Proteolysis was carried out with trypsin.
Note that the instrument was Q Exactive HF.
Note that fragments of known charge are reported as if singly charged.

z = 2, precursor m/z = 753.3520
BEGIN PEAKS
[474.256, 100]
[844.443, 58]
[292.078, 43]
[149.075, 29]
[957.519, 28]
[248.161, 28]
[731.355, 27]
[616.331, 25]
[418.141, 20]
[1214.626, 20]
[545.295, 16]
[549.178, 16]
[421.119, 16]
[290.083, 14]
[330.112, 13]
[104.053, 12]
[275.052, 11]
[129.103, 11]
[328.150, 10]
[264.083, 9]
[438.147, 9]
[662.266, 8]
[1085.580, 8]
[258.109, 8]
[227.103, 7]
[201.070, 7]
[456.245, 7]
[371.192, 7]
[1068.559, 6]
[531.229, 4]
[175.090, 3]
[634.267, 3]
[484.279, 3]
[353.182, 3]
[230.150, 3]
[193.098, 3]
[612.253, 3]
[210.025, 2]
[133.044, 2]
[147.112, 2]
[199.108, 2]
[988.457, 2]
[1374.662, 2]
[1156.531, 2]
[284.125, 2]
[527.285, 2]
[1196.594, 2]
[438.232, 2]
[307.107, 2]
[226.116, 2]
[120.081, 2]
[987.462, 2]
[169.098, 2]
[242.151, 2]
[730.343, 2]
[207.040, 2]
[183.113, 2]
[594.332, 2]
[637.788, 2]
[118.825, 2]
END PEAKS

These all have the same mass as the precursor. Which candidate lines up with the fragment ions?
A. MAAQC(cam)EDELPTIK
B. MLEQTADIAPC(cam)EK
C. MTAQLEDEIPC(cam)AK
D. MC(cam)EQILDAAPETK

D

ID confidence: 99%
Fragment matches: [(474.256, "y4"), (844.443, "y8"), (292.078, "b2"), (957.519, "y9"), (248.161, "y2"), (731.355, "y7"), (616.331, "y6"), (418.141, "int C(cam)EQ"), (1214.626, "y11"), (545.295, "y5"), (549.178, "b4"), (421.119, "b3"), (290.083, "int C(cam)E"), (104.053, "imm(M)"), (129.103, "y1-H2O"), (328.150, "int PET"), (264.083, "a2"), (662.266, "b5"), (1085.580, "y10"), (258.109, "int EQ"), (227.103, "int PE"), (456.245, "y4-H2O"), (371.192, "int EQI"), (1068.559, "y10-NH3"), (634.267, "a5"), (484.279, "int EQIL"), (353.182, "int EQI-H2O"), (230.150, "y2-H2O"), (133.044, "imm(C(cam))"), (147.112, "y1"), (199.108, "int PE-CO"), (1374.662, "y12"), (527.285, "y5-H2O"), (169.098, "int AP"), (242.151, "int QI")]